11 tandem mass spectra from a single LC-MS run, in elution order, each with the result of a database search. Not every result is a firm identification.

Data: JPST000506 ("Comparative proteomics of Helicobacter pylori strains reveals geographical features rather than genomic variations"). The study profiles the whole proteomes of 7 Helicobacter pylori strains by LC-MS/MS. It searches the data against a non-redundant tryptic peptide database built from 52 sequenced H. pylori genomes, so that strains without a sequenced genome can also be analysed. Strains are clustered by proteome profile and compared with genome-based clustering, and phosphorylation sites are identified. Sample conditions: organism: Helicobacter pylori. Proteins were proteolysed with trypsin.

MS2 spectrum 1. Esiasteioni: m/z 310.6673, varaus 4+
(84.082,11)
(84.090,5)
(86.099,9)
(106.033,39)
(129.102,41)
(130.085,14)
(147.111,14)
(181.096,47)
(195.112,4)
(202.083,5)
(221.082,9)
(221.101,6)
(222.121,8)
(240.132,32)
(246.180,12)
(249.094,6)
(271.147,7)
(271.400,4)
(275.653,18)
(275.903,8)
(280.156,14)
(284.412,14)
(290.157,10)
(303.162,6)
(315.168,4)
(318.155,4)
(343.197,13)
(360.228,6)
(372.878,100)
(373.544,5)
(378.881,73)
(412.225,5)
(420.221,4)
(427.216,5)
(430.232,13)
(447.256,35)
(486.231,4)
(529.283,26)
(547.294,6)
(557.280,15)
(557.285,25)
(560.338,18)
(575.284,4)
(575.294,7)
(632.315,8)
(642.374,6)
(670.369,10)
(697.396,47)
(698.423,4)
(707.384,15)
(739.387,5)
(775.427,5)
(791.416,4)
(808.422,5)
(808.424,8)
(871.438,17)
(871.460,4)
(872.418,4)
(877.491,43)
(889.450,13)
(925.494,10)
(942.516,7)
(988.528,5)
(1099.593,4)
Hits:
1. [+57.0215]-EKPMHISNVK (prob. 0.55)
2. EK[+57.0215]PMHISNVK (prob. 0.10)
3. E[+57.0215]KPMHISNVK (prob. 0.05)
Explained peaks (best match):
- Imm-K-NH3, 84.082
- Imm-L/I, 86.099
- y1-H2O, 129.102
- y1-NH3, 130.085
- y1, 147.111
- y2, 246.180
- b2, 315.168
- y3-NH3, 343.197
- y3, 360.228
- b3, 412.225
- y4-NH3, 430.232
- y4, 447.256
- y5, 560.338
- y6, 697.396
- y8, 925.494

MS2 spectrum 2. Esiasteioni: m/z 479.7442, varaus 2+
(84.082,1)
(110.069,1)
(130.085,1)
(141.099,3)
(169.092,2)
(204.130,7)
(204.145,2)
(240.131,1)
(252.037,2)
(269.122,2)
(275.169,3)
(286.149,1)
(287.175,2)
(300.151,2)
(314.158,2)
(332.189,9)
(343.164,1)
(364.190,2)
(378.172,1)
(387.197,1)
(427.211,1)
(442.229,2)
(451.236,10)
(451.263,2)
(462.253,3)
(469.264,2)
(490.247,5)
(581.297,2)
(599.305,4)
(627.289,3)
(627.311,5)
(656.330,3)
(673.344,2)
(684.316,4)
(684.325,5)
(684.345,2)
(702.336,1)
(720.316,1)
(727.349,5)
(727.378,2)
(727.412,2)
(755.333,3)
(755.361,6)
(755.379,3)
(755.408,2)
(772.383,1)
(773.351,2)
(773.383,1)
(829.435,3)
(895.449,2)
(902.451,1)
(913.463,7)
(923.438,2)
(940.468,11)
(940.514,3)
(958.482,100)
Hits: none found

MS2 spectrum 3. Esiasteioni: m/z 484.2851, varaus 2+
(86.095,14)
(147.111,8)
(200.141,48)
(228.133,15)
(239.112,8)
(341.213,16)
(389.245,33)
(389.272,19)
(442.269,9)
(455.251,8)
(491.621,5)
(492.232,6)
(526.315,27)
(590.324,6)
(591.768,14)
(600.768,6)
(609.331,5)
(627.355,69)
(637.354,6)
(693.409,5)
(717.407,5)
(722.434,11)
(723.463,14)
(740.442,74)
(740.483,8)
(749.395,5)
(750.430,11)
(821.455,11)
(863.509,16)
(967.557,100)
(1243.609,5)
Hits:
1. NILTHGK[+57.0215]K (prob. 0.50)
2. NILTH[+57.0215]GKK (prob. 0.20)
Explained peaks (best match):
- Imm-L/I, 86.095
- y1, 147.111
- a2, 200.141
- b2, 228.133
- TH internal, 239.112
- b3, 341.213
- y3, 389.245
- b4, 442.269
- y4, 526.315
- y5, 627.355
- y6-H2O, 722.434
- y6, 740.442
- b7, 821.455

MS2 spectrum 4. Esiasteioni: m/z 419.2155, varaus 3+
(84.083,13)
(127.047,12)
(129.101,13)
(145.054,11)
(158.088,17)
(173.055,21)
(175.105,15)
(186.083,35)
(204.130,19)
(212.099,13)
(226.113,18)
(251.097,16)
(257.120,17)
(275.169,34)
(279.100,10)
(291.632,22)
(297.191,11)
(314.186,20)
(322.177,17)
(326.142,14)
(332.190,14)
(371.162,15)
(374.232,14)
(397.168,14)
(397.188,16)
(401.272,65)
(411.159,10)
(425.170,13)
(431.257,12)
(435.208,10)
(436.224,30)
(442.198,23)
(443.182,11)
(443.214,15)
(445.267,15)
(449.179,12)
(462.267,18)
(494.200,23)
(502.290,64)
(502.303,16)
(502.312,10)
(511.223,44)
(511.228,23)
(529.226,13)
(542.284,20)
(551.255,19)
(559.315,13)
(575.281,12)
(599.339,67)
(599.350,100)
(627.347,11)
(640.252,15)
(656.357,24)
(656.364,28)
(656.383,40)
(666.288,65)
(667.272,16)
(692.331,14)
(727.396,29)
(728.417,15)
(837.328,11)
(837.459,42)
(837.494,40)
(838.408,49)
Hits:
1. [+57.0215]-GAANASAGPGAVAGK (prob. 0.70)
Explained peaks:
- y1-H2O, 129.101
- a2, 158.088
- b2, 186.083
- y2, 204.130
- GPG internal, 212.099
- b3, 257.120
- y3, 275.169
- b4, 371.162
- y4, 374.232
- b5-NH3, 425.170
- b5, 442.198
- y5, 445.267
- y6, 502.303
- b6-H2O, 511.228
- b6, 529.226
- y7, 599.350
- b8-NH3, 640.252
- y8, 656.364
- y9, 727.396

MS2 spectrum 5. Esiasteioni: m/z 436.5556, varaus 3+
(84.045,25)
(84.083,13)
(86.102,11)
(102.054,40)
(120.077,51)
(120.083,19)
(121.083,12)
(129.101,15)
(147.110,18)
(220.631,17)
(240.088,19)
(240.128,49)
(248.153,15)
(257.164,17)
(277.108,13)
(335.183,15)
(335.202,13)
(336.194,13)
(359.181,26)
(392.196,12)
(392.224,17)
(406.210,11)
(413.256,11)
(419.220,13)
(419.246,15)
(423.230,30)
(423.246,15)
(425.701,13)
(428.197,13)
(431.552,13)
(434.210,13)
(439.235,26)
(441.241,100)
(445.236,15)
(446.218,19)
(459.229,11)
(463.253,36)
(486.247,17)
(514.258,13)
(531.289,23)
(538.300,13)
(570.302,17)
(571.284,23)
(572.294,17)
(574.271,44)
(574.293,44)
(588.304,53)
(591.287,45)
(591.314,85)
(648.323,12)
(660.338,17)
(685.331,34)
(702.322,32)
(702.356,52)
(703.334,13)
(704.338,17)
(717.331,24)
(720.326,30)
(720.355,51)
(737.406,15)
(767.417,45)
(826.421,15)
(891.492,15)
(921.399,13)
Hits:
1. [+57.0215]-KAPSFEQQSTK (prob. 0.60)
2. K[+57.0215]APSFEQQSTK (prob. 0.10)
Explained peaks (best match):
- Imm-E-H2O, 84.045
- Imm-E, 102.054
- b2-H2O^2+, 120.077
- Imm-F, 120.083
- y1-H2O, 129.101
- y1, 147.110
- b2, 257.164
- b6^2+, 359.181
- b4-H2O, 423.230
- y7-NH3^2+, 425.701
- y7^2+, 434.210
- b4, 441.241
- y4-H2O, 445.236
- y4-NH3, 446.218
- y4, 463.253
- b5-H2O, 570.302
- b5-NH3, 571.284
- y5-NH3, 574.293
- b5, 588.304
- y5, 591.314
- y6-NH3, 703.334
- y6, 720.355

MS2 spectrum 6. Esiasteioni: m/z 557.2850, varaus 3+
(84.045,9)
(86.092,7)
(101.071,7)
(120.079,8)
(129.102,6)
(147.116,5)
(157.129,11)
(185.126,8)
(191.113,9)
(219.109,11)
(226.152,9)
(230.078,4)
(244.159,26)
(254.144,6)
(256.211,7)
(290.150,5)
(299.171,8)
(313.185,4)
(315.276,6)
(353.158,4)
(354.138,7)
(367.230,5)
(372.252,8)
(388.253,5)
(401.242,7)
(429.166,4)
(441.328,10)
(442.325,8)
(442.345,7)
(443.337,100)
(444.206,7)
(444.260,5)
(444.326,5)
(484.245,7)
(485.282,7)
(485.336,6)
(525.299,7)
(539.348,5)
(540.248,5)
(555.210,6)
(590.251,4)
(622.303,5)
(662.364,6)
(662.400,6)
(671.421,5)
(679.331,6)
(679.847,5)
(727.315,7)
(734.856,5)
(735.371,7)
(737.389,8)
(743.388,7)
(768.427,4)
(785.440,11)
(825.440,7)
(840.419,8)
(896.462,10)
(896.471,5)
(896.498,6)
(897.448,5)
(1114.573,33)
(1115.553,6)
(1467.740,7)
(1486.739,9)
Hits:
1. ALQNQSDQNN[+0.9840]AIKPK (prob. 0.50)
2. ALQNQSDQN[+0.9840]NAIKPK (prob. 0.35)
Explained peaks (best match):
- Imm-Q, 101.071
- y1-H2O, 129.102
- y1, 147.116
- a2, 157.129
- b2, 185.126
- y2-H2O, 226.152
- y2, 244.159
- b3, 313.185
- y3, 372.252
- y4, 485.336
- y5-NH3, 539.348
- y11^2+, 622.303
- y12^2+, 679.331
- y13-NH3^2+, 734.856
- y7-NH3, 768.427
- y7, 785.440
- y8-NH3, 896.471
- y10, 1115.553

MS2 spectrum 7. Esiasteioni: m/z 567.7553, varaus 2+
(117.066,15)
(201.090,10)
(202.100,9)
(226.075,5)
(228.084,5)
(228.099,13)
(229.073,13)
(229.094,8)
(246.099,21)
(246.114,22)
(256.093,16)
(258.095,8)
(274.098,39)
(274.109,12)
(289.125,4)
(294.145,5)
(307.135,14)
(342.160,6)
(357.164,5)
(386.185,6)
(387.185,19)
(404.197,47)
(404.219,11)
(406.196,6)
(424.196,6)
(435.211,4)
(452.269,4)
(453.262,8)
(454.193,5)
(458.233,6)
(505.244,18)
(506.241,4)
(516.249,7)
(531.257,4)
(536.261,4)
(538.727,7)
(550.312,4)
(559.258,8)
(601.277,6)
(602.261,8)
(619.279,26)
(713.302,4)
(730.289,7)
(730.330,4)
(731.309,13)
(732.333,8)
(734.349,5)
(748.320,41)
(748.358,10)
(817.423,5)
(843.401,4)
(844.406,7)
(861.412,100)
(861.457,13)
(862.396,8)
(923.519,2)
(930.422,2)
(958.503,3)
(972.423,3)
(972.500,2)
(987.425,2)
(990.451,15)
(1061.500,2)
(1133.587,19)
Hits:
1. [+57.0215]-SELENTPC[+57.0215]K (prob. 0.85)
Explained peaks:
- a1, 117.066
- b2-H2O, 256.093
- b2, 274.109
- y3-H2O, 386.185
- b3, 387.185
- y3, 404.197
- y4, 505.244
- y5-H2O, 601.277
- y5-NH3, 602.261
- y5, 619.279
- b6-H2O, 713.302
- y6-H2O, 730.330
- b6, 731.309
- y6, 748.320
- y7-H2O, 843.401
- y7, 861.412
- y8-H2O, 972.423
- y8, 990.451

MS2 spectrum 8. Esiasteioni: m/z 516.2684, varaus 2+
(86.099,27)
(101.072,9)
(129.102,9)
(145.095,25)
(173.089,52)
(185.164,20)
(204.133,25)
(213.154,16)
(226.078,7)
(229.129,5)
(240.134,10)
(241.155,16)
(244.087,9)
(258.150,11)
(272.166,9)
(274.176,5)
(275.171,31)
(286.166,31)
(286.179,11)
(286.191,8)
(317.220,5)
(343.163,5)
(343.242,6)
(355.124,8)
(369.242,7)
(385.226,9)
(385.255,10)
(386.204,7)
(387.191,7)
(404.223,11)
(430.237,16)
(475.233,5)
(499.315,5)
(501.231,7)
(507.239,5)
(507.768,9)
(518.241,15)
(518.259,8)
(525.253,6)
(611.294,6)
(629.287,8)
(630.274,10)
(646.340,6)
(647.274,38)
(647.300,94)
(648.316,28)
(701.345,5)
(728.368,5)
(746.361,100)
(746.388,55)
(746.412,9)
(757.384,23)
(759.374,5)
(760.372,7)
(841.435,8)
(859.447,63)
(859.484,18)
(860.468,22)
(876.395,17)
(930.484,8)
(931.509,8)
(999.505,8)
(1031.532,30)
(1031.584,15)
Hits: unknown

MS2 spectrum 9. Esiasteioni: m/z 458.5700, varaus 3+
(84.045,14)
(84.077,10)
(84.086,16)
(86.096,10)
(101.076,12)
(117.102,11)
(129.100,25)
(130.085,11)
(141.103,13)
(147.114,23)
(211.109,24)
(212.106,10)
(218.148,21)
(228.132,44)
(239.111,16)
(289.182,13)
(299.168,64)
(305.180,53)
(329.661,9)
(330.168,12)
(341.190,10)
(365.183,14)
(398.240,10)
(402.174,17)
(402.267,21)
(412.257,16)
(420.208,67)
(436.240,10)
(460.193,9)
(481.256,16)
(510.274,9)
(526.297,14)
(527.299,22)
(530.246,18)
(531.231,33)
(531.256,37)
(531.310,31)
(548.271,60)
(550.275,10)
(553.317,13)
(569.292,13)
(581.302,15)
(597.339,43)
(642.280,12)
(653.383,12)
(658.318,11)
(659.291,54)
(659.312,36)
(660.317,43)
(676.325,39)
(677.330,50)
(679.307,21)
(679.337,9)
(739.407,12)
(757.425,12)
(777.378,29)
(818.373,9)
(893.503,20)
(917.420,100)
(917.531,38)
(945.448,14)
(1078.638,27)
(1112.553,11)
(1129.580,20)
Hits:
1. VQALNATQQN[+0.9840]SAK (prob. 0.99)
Explained peaks:
- Imm-Q-NH3, 84.045
- Imm-L/I, 86.096
- y1-NH3, 130.085
- y1, 147.114
- b2-NH3, 211.109
- y2, 218.148
- b2, 228.132
- b3, 299.168
- y3, 305.180
- y6-H2O^2+, 329.661
- b4, 412.257
- y4, 420.208
- b5, 526.297
- y5-NH3, 531.231
- y5, 548.271
- b6, 597.339
- y6-H2O, 658.318
- y6-NH3, 659.291
- y6, 676.325
- y7, 777.378

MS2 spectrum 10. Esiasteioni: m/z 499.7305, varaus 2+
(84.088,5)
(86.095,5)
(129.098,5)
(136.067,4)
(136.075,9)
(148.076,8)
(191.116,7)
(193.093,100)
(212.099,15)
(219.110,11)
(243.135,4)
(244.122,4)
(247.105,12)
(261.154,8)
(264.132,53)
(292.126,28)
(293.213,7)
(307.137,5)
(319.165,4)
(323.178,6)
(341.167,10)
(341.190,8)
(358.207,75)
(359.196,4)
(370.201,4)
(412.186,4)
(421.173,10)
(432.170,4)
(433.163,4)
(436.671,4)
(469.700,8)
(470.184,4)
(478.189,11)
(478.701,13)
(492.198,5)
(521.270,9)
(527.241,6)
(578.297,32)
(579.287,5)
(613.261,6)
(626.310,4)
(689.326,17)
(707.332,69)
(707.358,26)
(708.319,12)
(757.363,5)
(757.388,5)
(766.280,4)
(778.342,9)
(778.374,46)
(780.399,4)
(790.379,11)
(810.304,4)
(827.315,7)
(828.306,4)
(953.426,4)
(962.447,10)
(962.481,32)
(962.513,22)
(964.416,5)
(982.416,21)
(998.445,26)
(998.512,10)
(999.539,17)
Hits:
1. [+57.0215]-YAEGYPNK (prob. 0.85)
Explained peaks:
- Imm-Y, 136.075
- y2, 261.154
- a2, 264.132
- b2, 292.126
- y3, 358.207
- b3, 421.173
- b4, 478.189
- y4, 521.270
- y5, 578.297
- y6-H2O, 689.326
- y6, 707.332
- y7, 778.374

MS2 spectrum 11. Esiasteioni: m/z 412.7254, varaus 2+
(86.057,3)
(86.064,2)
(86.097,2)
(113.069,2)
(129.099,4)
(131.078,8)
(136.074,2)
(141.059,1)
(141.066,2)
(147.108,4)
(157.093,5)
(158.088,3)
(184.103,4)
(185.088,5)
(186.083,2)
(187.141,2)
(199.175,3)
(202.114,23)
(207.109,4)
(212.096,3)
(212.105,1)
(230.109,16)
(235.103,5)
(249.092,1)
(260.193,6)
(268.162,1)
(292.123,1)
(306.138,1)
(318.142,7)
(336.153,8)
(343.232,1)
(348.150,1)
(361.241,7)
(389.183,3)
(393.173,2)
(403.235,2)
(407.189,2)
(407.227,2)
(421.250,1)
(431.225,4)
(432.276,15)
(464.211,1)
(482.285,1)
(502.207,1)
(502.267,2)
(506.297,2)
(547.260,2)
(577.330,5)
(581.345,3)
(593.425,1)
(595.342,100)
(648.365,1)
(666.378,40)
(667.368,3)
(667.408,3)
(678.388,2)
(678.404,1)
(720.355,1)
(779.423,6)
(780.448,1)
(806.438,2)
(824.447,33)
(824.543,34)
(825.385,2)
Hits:
1. [+57.0215]-TAYATIK (prob. 0.75)
Explained peaks:
- Imm-L/I, 86.097
- a1, 131.078
- Imm-Y, 136.074
- a2, 202.114
- b2-H2O, 212.105
- b2, 230.109
- y2, 260.193
- YAT-H2O internal, 318.142
- YAT internal, 336.153
- y3-H2O, 343.232
- y3, 361.241
- b3, 393.173
- AYAT internal, 407.189
- y4, 432.276
- b4, 464.211
- y5-H2O, 577.330
- y5, 595.342
- y6-H2O, 648.365
- y6, 666.378
- parent, 824.447